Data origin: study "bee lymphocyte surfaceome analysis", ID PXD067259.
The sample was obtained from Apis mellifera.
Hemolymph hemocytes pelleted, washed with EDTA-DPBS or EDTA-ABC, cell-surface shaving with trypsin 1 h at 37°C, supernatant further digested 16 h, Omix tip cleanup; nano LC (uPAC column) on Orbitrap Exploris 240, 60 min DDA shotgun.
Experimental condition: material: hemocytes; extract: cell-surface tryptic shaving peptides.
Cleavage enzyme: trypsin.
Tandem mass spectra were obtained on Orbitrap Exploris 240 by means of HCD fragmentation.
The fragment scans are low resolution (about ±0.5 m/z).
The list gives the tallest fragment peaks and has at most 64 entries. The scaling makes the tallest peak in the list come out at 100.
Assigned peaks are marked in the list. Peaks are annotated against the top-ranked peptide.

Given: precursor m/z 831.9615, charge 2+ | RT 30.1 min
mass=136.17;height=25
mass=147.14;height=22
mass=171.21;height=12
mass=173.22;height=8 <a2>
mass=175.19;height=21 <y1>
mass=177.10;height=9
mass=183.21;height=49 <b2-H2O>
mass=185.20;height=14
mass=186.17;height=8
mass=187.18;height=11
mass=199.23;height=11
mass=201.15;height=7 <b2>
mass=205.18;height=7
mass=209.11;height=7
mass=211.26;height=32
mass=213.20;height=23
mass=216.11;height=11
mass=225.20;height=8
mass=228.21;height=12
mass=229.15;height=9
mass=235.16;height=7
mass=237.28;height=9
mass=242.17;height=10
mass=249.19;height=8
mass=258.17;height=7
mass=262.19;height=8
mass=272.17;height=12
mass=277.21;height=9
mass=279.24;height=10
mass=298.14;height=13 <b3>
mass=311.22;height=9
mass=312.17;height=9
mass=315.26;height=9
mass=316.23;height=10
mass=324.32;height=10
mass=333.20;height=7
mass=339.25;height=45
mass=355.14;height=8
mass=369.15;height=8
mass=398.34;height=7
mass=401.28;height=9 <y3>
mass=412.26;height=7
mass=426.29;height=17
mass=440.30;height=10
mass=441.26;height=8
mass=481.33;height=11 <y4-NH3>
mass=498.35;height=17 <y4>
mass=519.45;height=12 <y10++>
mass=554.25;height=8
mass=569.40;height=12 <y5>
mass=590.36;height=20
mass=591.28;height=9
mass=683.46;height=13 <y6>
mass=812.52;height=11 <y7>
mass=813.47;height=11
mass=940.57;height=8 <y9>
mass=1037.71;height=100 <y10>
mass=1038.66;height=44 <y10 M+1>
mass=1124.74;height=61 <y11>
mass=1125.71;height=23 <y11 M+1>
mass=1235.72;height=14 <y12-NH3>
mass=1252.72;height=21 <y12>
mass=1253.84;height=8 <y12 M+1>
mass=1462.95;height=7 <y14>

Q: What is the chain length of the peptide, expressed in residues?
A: Residue count: 16.

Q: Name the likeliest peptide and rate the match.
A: VTPLQSPGAENAPLIR, probability 0.99

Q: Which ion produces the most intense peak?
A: m/z 1037.71 is assigned as y10, that is, the last 10 residues (PGAENAPLIR), charge 1+.

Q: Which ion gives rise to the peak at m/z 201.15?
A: m/z 201.15 corresponds to b2, i.e. the first 2 residues (VT), charge 1+.